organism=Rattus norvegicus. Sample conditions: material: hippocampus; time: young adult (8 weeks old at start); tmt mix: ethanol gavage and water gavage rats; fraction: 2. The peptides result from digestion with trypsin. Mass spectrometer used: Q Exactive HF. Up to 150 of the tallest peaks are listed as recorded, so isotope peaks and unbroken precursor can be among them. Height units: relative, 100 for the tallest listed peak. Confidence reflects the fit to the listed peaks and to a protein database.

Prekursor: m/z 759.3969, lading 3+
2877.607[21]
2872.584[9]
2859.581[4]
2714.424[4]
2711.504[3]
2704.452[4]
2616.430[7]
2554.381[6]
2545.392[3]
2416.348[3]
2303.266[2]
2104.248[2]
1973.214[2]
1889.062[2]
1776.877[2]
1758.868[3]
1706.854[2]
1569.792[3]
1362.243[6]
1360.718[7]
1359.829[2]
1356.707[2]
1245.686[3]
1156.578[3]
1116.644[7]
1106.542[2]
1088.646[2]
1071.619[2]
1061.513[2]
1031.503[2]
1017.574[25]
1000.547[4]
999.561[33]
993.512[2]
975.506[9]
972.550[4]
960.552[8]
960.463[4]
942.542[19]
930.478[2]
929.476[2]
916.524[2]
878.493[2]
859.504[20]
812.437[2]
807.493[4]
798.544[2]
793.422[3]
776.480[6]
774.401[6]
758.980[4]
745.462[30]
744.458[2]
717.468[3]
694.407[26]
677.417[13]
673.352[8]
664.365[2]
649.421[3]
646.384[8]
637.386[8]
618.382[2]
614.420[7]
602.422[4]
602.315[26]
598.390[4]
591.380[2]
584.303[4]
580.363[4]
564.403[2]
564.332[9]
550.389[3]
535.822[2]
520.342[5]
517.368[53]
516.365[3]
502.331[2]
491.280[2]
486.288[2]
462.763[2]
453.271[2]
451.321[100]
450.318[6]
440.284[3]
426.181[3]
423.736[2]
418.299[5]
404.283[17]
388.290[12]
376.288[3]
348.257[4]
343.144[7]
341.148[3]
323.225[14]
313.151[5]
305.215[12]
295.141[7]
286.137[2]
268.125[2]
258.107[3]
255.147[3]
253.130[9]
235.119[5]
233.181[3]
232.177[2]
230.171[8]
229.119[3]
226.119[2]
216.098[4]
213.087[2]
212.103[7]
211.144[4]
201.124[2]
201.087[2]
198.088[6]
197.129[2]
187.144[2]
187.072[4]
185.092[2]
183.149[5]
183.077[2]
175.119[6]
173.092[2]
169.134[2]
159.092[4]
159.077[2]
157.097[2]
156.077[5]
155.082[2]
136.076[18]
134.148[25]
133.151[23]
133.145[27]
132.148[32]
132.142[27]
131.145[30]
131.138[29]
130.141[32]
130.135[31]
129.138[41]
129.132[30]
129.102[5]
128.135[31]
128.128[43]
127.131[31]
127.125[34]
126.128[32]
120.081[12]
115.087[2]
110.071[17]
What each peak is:
451.321 y1
602.315 y2
673.352 y3
774.401 y4
960.463 y6
1031.503 y7
404.283 b1
517.368 b2
614.420 b3
745.462 b4
859.504 b5
960.552 b6
1017.574 b7
1116.644 b8
1245.686 b9
584.303 y2-H2O
942.542 b6-H2O
999.561 b7-H2O
1000.547 b7-NH3
1356.707 b11-NH3
376.288 a1
717.468 a4
1088.646 a8
129.102 internal-GV-CO
155.082 internal-TA-H2O
157.097 internal-GV
159.077 internal-TG
173.092 internal-TA
183.077 internal-EA-H2O
183.149 internal-LP-CO
187.072 internal-GE
198.088 internal-NT-H2O
201.087 internal-EA
201.124 internal-VE-CO
211.144 internal-LP
216.098 internal-NT
229.119 internal-VE
258.107 internal-EAG
343.144 internal-PMN
305.215 intact tag
126.128 reporter ion
127.125 reporter ion
127.131 reporter ion
128.128 reporter ion
128.135 reporter ion
129.132 reporter ion
129.138 reporter ion
130.135 reporter ion
130.141 reporter ion
131.138 reporter ion
131.145 reporter ion
132.142 reporter ion
132.148 reporter ion
133.145 reporter ion
133.151 reporter ion
134.148 reporter ion
Peptide candidates:
  [TMTpro]-VLPMNTGVEAGETAC[Trioxidation]K[TMTpro] (confidence 90%)
Molecular formula: C83[13C]14H164N20[15N]4O33S2
Monoisotopic mass: 2275.1685 Da
Intensity explained: 68%
From protein: Ornithine aminotransferase, mitochondrial (Oat, P04182)
Stretches of unproven order: G11-E12